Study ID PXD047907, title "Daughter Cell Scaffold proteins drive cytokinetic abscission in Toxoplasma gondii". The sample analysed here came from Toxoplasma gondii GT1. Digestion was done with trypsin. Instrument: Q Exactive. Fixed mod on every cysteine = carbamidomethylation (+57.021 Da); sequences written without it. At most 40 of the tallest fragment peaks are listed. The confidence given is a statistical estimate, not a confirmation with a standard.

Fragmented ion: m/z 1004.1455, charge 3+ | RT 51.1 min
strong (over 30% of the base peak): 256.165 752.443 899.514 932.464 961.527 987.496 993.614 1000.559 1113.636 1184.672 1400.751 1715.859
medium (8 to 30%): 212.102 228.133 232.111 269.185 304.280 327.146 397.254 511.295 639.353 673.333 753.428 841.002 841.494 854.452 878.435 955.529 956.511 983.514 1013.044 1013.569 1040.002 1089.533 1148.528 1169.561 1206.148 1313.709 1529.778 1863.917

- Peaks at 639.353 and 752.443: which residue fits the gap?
  Here the gap is 113.090, a match for leucine or isoleucine (L/I) with its residue mass of 113.084.

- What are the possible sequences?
  1. VVGASCVCVTDFGEESEALTFLQNHIK, probability 99%

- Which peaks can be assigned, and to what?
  [(397.254, "y3"), (511.295, "y4"), (639.353, "y5"), (752.443, "y6"), (899.514, "y7"), (1000.559, "y8"), (1113.636, "y9"), (1184.672, "y10"), (1313.709, "y11"), (1400.751, "y12"), (1529.778, "y13"), (1715.859, "y15"), (1040.002, "y18++"), (1089.533, "y19++"), (1169.561, "y20++"), (256.165, "b3"), (673.333, "b7"), (1148.528, "b11"), (983.514, "y8-NH3"), (228.133, "int(VGA)")]

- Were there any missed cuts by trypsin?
  Count: 0.

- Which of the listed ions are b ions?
  b3, b7 and b11.

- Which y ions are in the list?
  y3, y4, y5, y6, y7, y8, y9, y10, y11, y12, y13, y15, y18, y19 and y20.